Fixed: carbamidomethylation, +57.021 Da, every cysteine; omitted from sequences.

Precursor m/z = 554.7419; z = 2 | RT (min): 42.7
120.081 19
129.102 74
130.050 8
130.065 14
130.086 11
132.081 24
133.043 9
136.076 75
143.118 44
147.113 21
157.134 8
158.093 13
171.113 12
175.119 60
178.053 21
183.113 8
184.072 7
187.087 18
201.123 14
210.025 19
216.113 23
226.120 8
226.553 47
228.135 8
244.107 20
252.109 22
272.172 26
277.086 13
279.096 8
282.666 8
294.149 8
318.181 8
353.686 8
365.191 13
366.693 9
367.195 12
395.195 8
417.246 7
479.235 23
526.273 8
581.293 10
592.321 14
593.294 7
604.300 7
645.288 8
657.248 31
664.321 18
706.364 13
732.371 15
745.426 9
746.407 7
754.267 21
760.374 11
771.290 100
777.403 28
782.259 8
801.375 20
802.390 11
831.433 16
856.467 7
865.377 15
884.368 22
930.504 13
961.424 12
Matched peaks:
129.10,y(1)-H2O
130.09,y(1)-NH3
136.08,imm Y
147.11,y(1)
216.11,a(2)
244.11,b(2)
294.15,y(2)
395.20,y(3)
581.29,y(5)-CH4SO
645.29,y(5)
801.38,y(7)-CH4SO
865.38,y(7)
Assignment: GWGYSYTM(+15.99)K [80%]
Neutral mass: 1107.469 Da

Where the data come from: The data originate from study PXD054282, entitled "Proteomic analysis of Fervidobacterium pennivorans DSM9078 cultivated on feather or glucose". Organism of origin: Fervidobacterium pennivorans DSM 9078. Conditions of this sample: strain: DSM 9078; genome: CP003260. Digest: trypsin. The instrument in this experiment was Orbitrap Exploris 480.